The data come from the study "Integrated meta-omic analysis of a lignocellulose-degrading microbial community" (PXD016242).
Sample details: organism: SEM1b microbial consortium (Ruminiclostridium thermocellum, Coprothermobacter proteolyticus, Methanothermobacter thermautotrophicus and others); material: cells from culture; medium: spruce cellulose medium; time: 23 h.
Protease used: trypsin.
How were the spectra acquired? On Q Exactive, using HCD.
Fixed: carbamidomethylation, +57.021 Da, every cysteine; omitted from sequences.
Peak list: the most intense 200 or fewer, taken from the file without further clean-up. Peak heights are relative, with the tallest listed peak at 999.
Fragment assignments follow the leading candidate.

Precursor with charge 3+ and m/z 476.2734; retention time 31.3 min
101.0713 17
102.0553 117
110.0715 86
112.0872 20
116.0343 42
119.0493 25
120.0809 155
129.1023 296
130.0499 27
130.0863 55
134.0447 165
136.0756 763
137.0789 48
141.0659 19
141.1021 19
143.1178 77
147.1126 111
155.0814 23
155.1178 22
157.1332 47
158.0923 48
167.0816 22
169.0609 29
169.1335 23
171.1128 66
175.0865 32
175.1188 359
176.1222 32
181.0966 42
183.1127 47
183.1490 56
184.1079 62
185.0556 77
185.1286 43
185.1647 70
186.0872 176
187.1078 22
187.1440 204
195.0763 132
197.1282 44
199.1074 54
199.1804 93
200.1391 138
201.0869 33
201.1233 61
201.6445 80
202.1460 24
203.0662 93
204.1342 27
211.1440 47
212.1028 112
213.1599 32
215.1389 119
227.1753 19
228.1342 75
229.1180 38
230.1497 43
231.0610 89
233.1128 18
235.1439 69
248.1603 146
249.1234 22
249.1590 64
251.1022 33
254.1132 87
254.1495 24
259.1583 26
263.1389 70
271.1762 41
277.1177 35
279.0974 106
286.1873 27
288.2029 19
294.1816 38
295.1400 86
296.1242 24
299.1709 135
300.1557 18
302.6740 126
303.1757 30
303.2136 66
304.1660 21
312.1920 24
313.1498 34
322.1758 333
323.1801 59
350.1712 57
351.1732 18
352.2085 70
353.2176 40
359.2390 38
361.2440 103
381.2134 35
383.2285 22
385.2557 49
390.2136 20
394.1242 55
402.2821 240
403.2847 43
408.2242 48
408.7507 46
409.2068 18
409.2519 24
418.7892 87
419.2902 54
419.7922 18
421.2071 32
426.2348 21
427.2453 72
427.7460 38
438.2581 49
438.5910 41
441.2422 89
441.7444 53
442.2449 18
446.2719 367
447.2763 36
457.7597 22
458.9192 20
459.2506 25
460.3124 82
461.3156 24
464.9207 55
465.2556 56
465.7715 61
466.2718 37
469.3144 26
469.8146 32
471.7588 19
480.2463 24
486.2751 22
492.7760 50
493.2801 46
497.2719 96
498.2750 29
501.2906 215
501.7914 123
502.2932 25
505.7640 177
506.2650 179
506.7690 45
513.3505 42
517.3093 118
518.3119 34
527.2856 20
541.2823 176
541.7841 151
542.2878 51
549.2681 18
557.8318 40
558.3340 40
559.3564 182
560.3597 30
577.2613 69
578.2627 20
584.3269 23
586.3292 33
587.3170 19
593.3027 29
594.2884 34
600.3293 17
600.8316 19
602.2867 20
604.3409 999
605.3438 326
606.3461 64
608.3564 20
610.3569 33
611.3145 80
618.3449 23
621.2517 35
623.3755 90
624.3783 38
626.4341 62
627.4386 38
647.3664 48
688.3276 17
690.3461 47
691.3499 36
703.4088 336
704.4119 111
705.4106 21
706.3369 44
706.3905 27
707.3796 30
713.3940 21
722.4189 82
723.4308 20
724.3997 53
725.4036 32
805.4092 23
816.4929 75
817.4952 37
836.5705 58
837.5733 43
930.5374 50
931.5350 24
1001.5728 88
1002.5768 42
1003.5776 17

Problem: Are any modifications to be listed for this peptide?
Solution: No modification to report.

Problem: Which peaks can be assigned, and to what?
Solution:
y1 175.12
y2 303.21
y3 402.28
y3^2+ 201.64
y4 517.31
y4^2+ 259.16
y5 604.34
y5^2+ 302.67
y6 703.41
y6^2+ 352.21
y7 816.49
y7^2+ 408.75
y8 930.54
y8^2+ 465.77
y9 1001.57
y9^2+ 501.29
y10^2+ 557.83
y11^2+ 608.36
y12^3+ 438.26
b2 212.10
b3 313.15
b4 426.23
b5 497.27
b6 611.31
b7 724.40
y1-NH3 158.09
y2-NH3 286.19
y3-NH3 385.26
y5-H2O 586.33
y5-NH3 587.32
y9-NH3^2+ 492.78
b2-NH3 195.08
b3-H2O 295.14
b3-NH3 296.12
b4-H2O 408.22
b4-NH3 409.21
b5-NH3 480.25
b6-H2O 593.30
b6-NH3 594.29
b7-H2O 706.39
a2 184.11
internal PTI-H2O 294.18
internal IAN 299.17
internal PTI 312.19
internal PTIA 383.23
internal PTIANL 610.36
Imm-R-NH3 112.09
y1 13C 176.12
y3^2+ 13C 202.15
y5^2+ 13C 303.18
y3 13C 403.28
y7^2+ 13C 409.25
y12^3+ 13C 438.59
y8^2+ 13C 466.27
y9-NH3^2+ 13C 493.28
b5 13C 498.28
y9^2+ 13C 501.79
y9^2+ 13C2 502.29
y4 13C 518.31
y10^2+ 13C 558.33
y5 13C 605.34
y5 13C2 606.35
y6 13C 704.41
y6 13C2 705.41
b7 13C 725.40
y7 13C 817.50
y8 13C 931.54
y9 13C 1002.58
y9 13C2 1003.58

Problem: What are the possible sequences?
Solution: NPTIANLVSDVKR, probability 0.99
Further peaks fit a co-eluting peptide: DDYISALR, 2+, precursor 476.74. Ions: b2 231.06, y2 288.20, y3 359.24, b3 394.12, y4 446.27, y5 559.36, y6 722.42